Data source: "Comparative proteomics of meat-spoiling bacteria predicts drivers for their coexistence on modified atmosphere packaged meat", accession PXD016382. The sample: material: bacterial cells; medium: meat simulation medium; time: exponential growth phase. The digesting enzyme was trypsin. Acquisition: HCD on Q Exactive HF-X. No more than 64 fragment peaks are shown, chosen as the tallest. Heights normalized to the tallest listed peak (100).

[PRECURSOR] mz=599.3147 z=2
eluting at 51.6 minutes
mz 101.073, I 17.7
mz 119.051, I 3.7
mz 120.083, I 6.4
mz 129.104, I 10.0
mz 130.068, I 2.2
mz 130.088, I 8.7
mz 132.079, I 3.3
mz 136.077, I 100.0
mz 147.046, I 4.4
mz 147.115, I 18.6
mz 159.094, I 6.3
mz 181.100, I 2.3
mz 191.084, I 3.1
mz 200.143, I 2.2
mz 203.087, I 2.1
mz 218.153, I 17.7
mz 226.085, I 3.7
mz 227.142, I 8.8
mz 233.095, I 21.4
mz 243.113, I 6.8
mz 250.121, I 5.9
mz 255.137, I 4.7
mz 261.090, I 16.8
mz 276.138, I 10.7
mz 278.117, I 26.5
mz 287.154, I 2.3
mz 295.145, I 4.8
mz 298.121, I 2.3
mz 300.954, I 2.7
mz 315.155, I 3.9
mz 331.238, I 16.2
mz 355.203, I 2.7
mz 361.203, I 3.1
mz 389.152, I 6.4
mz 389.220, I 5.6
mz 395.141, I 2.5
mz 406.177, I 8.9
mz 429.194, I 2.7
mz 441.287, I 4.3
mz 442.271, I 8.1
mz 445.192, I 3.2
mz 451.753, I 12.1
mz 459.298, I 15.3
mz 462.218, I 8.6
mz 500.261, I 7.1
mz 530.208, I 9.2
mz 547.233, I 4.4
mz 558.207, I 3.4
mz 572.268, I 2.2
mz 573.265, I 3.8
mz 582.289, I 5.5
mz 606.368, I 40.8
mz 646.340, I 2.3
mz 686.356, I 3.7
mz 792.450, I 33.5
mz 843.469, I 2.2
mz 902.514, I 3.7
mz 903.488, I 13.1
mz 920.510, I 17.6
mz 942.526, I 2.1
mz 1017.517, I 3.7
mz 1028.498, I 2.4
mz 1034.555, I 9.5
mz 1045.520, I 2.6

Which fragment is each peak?
147.115 [y1+], 218.153 [y2+], 331.238 [y3+], 459.298 [y4+], 606.368 [y5+], 792.450 [y6+], 920.510 [y7+], 1034.555 [y8+], 278.117 [b2+], 406.177 [b3+], 129.104 [y1-H2O+], 130.088 [y1-NH3+], 200.143 [y2-H2O+], 441.287 [y4-H2O+], 442.271 [y4-NH3+], 903.488 [y7-NH3+], 261.090 [b2-NH3+], 389.152 [b3-NH3+], 250.121 [a2+], 243.113 [internal-NQ], 276.138 [internal-FQ], 429.194 [internal-NQW], 462.218 [internal-QWF], 101.073 [imm Q], 120.083 [imm F], 136.077 [imm Y], 159.094 [imm W]

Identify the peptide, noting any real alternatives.
1. YNQWFQLAK	99%

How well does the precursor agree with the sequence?
Computed m/z 599.3062, giving +14.2 ppm error.

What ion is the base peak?
You are looking at imm Y at m/z 136.077, which corresponds to the immonium ion of tyrosine.